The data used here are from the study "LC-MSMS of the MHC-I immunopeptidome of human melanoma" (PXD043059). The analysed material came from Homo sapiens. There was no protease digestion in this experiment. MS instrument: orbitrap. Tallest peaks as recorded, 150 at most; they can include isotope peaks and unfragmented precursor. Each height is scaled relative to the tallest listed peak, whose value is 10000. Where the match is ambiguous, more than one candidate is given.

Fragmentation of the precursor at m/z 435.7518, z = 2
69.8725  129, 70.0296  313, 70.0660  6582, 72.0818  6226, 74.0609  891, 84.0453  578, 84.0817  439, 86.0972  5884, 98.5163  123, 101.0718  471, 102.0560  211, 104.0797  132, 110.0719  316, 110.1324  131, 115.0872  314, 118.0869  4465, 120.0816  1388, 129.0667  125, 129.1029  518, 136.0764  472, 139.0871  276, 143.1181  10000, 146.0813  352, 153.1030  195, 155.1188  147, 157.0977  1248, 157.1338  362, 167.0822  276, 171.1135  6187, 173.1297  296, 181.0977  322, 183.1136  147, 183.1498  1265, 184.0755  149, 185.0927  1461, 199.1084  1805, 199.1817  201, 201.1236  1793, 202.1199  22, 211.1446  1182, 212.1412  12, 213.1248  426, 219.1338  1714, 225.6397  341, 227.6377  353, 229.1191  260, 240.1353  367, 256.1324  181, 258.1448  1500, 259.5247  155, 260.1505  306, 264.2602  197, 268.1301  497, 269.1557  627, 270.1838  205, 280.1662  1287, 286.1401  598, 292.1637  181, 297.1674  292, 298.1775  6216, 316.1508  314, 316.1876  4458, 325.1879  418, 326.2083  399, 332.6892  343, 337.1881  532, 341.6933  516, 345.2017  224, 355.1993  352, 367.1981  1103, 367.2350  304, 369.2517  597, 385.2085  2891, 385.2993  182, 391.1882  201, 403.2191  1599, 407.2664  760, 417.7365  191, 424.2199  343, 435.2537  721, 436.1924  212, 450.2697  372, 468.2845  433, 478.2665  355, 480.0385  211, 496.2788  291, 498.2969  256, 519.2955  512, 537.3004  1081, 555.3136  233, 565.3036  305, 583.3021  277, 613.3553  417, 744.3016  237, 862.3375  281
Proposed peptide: GLSPLSPTV (confidence 0.99)
Precursor mass error: +3.7 ppm | Matched intensity: 77% | Backbone bonds with an ion: 7 of 8 | Precursor neutral mass: 869.489 Da
Matched peaks: immonium P (70.0660), immonium V (72.0818), immonium T (74.0609), immonium L/I (86.0972), y1 (118.0869), a2 (143.1181), b2-H2O (153.1030), int SP-CO (157.0977), int SP-H2O (167.0822), b2 (171.1135), int PT-H2O (181.0977), int PL-CO (183.1498), int SP (185.0927), int PT (199.1084), y2-H2O (201.1236), int PL (211.1446), y2 (219.1338), b3-H2O (240.1353), b3 (258.1448), int SPT-H2O (268.1301), int SPT (286.1401), y3-H2O (298.1775), y3 (316.1876), b4-H2O (337.1881), b4 (355.1993), y4-H2O (385.2085), y4 (403.2191), b5-H2O (450.2697), b5 (468.2845), int PLSPT (496.2788), y5-H2O (498.2969), b6-H2O (537.3004), b6 (555.3136), y6 (613.3553)